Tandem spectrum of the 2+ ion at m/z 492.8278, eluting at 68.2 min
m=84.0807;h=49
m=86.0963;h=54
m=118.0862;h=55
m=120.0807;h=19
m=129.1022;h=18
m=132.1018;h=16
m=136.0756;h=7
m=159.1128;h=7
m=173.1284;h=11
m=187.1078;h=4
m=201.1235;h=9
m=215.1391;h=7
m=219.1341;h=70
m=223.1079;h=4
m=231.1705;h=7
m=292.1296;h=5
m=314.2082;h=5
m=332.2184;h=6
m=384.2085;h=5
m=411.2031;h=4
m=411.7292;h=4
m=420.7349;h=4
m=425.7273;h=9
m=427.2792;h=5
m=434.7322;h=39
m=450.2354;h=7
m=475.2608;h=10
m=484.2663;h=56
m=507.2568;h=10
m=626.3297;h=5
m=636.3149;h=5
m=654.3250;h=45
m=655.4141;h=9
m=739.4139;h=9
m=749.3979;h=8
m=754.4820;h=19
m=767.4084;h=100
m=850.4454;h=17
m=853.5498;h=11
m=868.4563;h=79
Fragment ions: 132.1018 (y1); 231.1705 (y2); 187.1078 (b2); 655.4141 (b6); 754.4820 (b7); 853.5498 (b8); 427.2792 (b8++); 159.1128 (a2); 84.0807 (imm. K-NH3); 86.0963 (imm. L/I)
Best candidate: SVQKLVVVI
Reliability: medium
Observed mass: 983.641 Da
Likely co-fragmented peptide: KSYAGFLTV [z=2] - 118.0862 (y1); 219.1341 (y2); 332.2184 (y3); 450.2354 (b4); 507.2568 (b5); 654.3250 (b6); 767.4084 (b7); 868.4563 (b8)

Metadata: The sample material stems from Homo sapiens. The sample: run type: fraction series; strain: SK-N-MC expressing HLA-A*02:01; material: cells; health: Ewing sarcoma; treatment: interferon gamma; dose: 100 IU/mL; time: 24 h; extract: HLA class I peptides (bb7.2 immunoprecipitation); fraction: 4. Prep note: protease digestion skipped. How were the spectra acquired? On Orbitrap Fusion, using HCD.